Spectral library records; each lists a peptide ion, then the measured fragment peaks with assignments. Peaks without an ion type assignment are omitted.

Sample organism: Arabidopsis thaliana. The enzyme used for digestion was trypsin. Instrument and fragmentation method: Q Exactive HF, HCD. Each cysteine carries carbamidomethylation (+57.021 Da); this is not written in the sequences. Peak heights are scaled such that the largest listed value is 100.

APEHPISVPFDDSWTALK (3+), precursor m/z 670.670
110.072 14 immonium H
120.081 10 immonium F
129.102 10 y1-H2O
130.086 10 y1-NH3
147.113 19 y1
173.092 9 int. TA
217.134 39 int. PF-CO
245.128 18 int. PF
260.196 12 y2
331.234 11 y3
360.154 24 int. PFD
364.162 14 int. PEH
432.280 16 y4
435.198 24 b4
475.181 17 int. PFDD
590.288 100 y10++
618.361 10 y5
645.334 10 b6
705.392 17 y6
714.359 32 b7-H2O
732.368 23 b7
813.428 38 b8-H2O
820.423 21 y7
831.437 68 b8
935.445 62 y8
1082.516 43 y9
1179.568 40 y10
Chance of being right: 99%

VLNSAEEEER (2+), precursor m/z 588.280
175.119 12 y1
185.165 100 a2
202.082 9 int. NS
213.160 40 b2
228.134 9 int. LN
304.161 11 y2
327.203 10 b3
414.234 2 b4
433.204 4 y3
562.246 18 y4
673.272 3 y5-H2O
691.290 33 y5
762.327 31 y6
849.359 40 y7
945.382 7 y8-H2O
946.377 15 y8-NH3
963.400 88 y8
1076.484 4 y9
Chance of being right: 99%